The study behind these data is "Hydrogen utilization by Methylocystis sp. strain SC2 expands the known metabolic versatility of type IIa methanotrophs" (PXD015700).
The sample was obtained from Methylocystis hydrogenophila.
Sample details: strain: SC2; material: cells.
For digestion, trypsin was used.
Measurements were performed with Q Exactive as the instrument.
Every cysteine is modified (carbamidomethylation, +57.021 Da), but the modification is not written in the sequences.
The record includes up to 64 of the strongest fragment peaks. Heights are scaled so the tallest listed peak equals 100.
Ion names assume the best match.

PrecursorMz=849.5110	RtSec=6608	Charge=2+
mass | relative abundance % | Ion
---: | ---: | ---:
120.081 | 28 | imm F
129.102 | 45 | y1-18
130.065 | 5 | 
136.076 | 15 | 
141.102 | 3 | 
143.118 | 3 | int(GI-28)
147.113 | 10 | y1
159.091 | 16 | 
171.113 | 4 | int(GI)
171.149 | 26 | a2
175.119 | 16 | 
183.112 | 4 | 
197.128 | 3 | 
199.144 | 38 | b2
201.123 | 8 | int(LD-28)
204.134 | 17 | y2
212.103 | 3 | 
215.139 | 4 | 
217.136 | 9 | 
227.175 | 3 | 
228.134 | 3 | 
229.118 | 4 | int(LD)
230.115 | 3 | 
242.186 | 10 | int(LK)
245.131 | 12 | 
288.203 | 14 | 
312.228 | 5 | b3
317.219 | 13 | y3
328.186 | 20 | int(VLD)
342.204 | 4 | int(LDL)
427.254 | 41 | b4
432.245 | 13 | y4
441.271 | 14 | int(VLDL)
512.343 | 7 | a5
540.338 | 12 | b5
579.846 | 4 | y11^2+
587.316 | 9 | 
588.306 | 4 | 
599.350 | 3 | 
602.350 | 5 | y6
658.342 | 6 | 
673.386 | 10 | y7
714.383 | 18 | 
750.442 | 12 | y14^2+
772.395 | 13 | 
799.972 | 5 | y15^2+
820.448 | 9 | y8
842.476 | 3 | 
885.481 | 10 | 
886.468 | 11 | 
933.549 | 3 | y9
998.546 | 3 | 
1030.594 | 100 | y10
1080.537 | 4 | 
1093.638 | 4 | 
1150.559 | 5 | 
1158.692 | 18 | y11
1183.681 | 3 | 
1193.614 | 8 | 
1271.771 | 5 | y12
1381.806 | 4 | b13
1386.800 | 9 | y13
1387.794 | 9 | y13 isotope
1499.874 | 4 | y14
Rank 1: VVLDLKPLFAGIDLGK
How sure: near certain, 99%
PTMs: none
Molecular formula: C81H136N18O21
Calculated monoisotopic mass: 1697.0127 Da
Mass error: -3.1 ppm
Bonds covered: 14 of 15
Observed mass: 1697.007 Da
Order not shown by the fragments: G11-I12